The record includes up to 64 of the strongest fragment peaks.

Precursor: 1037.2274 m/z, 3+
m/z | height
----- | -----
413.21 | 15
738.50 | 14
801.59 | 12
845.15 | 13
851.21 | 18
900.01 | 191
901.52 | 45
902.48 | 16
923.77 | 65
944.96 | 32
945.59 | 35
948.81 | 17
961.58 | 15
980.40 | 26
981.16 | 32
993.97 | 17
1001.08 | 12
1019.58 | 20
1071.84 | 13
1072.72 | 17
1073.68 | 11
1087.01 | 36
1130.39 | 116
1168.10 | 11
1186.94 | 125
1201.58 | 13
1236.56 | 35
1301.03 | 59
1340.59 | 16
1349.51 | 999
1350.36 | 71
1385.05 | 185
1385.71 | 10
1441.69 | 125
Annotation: 900.01 = y(26)(3+), 901.52 = y(17)(2+), 923.77 = y(27)(3+), 944.96 = y(18)(2+), 980.40 = y(19)(2+), 1087.01 = y(21)(2+), 1130.39 = y(22)(2+), 1186.94 = y(23)(2+), 1236.56 = y(24)(2+), 1301.03 = y(25)(2+), 1349.51 = y(26)(2+), 1385.05 = y(27)(2+), 1441.69 = y(28)(2+)
Proposed peptides:
1. VEIAPEVLSVIASIATSEVEGITGHFAELK (99%)
Mass error: +0.3 ppm
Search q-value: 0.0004
Protein's organism: Staphylococcus aureus

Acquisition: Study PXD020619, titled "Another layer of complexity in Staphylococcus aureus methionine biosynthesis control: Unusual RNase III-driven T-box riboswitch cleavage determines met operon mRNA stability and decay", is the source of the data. The sample derives from Staphylococcus aureus subsp. aureus str. Newman. Experimental condition: strain: Newman; material: cells; medium: chemically defined medium without methionine; treatment: methionine addition after methionine deprivation; dose: 10 mM methionine. Enzyme used for proteolysis: trypsin. MS2 resolution: low (0.5 m/z tolerance).